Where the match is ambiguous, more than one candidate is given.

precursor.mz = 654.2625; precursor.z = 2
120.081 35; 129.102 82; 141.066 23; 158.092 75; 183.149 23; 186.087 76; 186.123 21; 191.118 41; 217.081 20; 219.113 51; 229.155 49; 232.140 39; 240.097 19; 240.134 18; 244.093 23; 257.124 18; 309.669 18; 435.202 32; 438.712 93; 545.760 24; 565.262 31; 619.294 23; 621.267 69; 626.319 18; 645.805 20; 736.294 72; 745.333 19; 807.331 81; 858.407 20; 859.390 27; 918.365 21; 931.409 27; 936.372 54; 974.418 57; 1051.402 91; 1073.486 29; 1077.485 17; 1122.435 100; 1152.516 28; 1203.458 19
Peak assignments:
y3 435.20
y5 621.27
y6 736.29
y7 807.33
y8 936.37
y9 1051.40
y10 1122.44
b2 186.09
b3 257.12
y8-H2O 918.37
b3-NH3 240.10
a2 158.09
First choice: NAADEADADREM
Reliability: near certain, 99%
PTMs: none; Formula: C49H78N16O24S; Monoisotopic mass: 1306.5096 Da; Cleavages seen: 7 of 11; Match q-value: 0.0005; Termini: one end was not made by the enzyme; Residues the ladder does not order: N1-A2, A8-D9, R10-M12

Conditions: The sample under study is from Caenorhabditis elegans. Experimental condition: strain: syp-4::ha(ie29); gfp::cosa-1(meIs8); genotype: HA-tagged SYP-4, GFP-tagged COSA-1; material: meiotic nuclei from germline; time: young adult (48 hours after L1); medium: peptone-enriched nematode growth medium with E. coli OP50; treatment: bait: anti-HA antibody (SYP-4::HA); extract: anti-HA immunoprecipitation, in-gel digestion. Digest: chymotrypsin.